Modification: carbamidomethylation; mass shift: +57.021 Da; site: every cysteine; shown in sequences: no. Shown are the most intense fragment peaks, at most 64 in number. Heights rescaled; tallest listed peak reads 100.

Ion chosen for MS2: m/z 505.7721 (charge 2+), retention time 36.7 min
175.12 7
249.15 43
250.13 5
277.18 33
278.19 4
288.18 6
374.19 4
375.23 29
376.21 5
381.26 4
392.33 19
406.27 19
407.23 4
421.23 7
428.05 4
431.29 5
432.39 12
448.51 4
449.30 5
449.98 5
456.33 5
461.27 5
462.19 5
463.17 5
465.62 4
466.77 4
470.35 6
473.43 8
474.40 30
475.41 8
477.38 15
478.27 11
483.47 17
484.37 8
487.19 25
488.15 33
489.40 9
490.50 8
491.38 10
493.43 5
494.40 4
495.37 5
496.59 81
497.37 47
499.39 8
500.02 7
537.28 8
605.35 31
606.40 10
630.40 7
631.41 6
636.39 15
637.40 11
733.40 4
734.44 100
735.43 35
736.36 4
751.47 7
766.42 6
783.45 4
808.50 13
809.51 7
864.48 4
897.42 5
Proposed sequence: LYEMVSLR
Estimated confidence: confident
Competing matches: none close
Elemental formula: C45H75N11O13S
Error: +3.0 ppm
Bonds covered: 7 of 7
Peptide ends: one end was not made by the enzyme
Residues whose order the peaks leave open: none
Fragment ions:
734.44  y6
496.59  p-H2O++
249.15  a2
735.43  y6 M+1
277.18  b2
605.35  y5
474.40  y4
375.23  y3
406.27  b3
636.39  b5
808.50  a7
606.40  y5 M+1
475.41  y4 M+1
537.28  b4
175.12  y1
288.18  y2
376.21  y3 M+1
449.30  y7++
897.42  y7
456.33  y4-H2O
407.23  b3 M+1

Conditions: Conditions of this sample: run type: standard; material: synthetic tryptic peptide pool. These are CID spectra acquired on Orbitrap Fusion ETD. Expect fragment mass errors of up to 0.5 m/z. Material: synthetic peptides.